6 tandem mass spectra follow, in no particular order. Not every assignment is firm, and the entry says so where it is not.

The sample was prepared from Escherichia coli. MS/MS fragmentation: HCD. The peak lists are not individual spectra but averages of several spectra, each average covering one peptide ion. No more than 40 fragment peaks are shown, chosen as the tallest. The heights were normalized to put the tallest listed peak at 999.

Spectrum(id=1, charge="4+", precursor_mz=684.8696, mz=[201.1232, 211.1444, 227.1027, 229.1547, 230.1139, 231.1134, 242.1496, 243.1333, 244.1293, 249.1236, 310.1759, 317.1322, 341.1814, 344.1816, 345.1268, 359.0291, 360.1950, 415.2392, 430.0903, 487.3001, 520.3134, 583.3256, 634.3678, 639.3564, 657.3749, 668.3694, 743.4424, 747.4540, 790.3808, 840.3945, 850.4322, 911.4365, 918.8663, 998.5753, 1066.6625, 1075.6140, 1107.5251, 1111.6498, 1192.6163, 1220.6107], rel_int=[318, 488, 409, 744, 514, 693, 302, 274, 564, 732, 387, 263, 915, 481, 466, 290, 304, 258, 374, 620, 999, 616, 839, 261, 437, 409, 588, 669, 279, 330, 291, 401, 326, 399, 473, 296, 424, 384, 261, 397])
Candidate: TPLTVLFGQAEILTLDLASEGSPHAR
Probability: 60%
Other contenders: APLNWVLVNGETETGVTLHRM(+15.99)VKR, probability 10%
More than one sequence is compatible with the scan.
Interpreted peaks, taking the likeliest candidate: 840.3945 is y(8), 911.4365 is y(9)

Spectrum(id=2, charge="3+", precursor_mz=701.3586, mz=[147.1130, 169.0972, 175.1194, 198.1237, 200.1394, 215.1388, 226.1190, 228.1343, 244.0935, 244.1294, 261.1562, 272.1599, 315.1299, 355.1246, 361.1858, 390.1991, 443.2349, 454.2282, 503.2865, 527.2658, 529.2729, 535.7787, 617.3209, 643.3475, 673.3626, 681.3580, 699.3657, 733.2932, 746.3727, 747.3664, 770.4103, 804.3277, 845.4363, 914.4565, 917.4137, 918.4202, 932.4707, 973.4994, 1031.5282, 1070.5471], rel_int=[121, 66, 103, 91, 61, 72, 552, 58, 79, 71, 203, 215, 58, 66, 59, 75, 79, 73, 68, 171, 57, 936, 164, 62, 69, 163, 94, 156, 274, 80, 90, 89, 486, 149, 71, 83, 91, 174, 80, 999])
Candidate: TGLLSSSAASGVPQ(+0.98)VENLENK
Probability: 75%
Other contenders: TGLLSSSAASGVPQVEN(+0.98)LENK, probability 25%
Positional isomers that this scan does not fully resolve.
Interpreted peaks, taking the likeliest candidate: 147.1130 is y(1), 261.1562 is y(2), 390.1991 is y(3), 503.2865 is y(4), 617.3209 is y(5), 746.3727 is y(6), 845.4363 is y(7), 272.1599 is b(3), 932.4707 is b(11), 1031.5282 is b(12), 244.1294 is y(2)-17, 527.2658 is y(9)-18^2, 699.3657 is b(8)-18, 770.4103 is b(9)-18, 914.4565 is b(11)-18, 747.3664 is y(6) iso1

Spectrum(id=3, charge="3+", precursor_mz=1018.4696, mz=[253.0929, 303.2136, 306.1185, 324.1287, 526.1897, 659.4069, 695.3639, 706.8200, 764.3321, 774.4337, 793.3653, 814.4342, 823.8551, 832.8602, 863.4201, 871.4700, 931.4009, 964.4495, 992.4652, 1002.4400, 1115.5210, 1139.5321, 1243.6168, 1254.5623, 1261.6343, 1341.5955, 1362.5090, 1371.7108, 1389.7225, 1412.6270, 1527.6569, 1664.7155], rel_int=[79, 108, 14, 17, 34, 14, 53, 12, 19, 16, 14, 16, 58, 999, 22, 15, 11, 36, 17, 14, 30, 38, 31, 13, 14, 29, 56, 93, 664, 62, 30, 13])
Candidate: TNGPLNEQLHERHDASDFETNTEDKR
Probability: 90%
Intensity explained: 59%
Interpreted peaks: 303.2136 is y(2), 863.4201 is y(7), 992.4652 is y(8), 1139.5321 is y(9), 1254.5623 is y(10), 1341.5955 is y(11), 1412.6270 is y(12), 706.8200 is y(12)^2, 1527.6569 is y(13), 764.3321 is y(13)^2, 1664.7155 is y(14), 832.8602 is y(14)^2, 823.8551 is y(14)-18^2, 253.0929 is HD internal, 324.1287 is HDA internal, 695.3639 is PLNEQL internal

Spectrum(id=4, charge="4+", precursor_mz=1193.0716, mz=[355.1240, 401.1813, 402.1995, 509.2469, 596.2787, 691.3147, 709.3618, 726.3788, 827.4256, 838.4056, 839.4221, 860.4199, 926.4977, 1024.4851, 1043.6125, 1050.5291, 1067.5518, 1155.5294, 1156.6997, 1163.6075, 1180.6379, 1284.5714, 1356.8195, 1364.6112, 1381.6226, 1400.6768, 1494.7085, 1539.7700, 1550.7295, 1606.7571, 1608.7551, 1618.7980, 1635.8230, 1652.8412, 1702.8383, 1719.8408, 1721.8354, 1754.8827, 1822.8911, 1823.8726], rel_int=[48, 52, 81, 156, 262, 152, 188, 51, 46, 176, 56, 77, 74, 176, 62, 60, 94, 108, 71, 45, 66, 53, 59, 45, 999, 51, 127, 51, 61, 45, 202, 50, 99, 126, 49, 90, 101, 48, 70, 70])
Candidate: SSINPNLNNILGNMGLPYGTM(+15.99)GATQN(+0.98)GSLTLNLPEMWEISGYNR
Probability: 85%
Intensity explained: 81%
Interpreted peaks: 509.2469 is y(4), 596.2787 is y(5), 709.3618 is y(6), 838.4056 is y(7), 1024.4851 is y(8), 1155.5294 is y(9), 1284.5714 is y(10), 1381.6226 is y(11), 691.3147 is y(11)^2, 1494.7085 is y(12), 1608.7551 is y(13), 1721.8354 is y(14), 1822.8911 is y(15), 402.1995 is b(4), 726.3788 is b(7), 1067.5518 is b(10), 1180.6379 is b(11), 1539.7700 is b(15), 1652.8412 is b(16), 1364.6112 is y(11)-17, 1606.7571 is y(29)-18^2, 1050.5291 is b(10)-17, 1163.6075 is b(11)-17, 1635.8230 is b(16)-17, 839.4221 is y(7) iso1, 1823.8726 is y(15) iso1

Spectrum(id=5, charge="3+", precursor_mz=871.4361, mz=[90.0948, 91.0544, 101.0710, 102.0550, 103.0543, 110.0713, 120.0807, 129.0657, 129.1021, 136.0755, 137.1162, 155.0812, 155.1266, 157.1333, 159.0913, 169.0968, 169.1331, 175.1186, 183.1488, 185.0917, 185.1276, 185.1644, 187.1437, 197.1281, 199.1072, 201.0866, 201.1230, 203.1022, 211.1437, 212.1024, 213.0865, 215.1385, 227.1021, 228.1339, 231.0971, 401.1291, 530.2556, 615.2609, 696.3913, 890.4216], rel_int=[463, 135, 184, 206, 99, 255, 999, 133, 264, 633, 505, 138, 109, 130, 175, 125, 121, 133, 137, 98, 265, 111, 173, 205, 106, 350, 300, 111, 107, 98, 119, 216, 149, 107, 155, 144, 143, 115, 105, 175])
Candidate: TEDIDLIN(+0.98)VINEETLLQQPEER
Probability: 30%
Other contenders: TEDIDLINVIN(+0.98)EETLLQQPEER, probability 30%
Positional isomers that this scan does not fully resolve.
Interpreted peaks, taking the likeliest candidate: 175.1186 is y(1), 530.2556 is y(4), 231.0971 is b(2), 213.0865 is b(2)-18, 203.1022 is a(2), 101.0710 is imm. Q, 102.0550 is imm. E

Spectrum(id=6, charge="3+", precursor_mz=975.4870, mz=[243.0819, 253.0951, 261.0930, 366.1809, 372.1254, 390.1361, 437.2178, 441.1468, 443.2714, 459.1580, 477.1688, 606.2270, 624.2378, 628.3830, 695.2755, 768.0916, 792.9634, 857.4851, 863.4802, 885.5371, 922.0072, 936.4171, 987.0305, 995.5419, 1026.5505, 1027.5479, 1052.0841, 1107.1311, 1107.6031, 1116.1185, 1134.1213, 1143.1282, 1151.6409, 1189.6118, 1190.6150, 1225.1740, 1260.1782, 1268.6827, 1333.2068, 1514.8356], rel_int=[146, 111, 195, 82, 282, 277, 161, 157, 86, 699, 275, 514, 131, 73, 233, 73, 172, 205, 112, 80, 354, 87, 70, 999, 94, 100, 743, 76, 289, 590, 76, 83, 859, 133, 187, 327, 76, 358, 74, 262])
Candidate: TQQEAYVFAPATLSN(+0.98)IYYGFLAVNSR
Probability: 60%
Other contenders: M(+15.99)TEEIAGFQTSPKAQVQAAFEEIARR, probability 15%
More than one sequence is compatible with the scan.
Interpreted peaks, taking the likeliest candidate: 863.4802 is y(8), 1026.5505 is y(9), 1189.6118 is y(10), 1027.5479 is y(9) iso1, 1190.6150 is y(10) iso1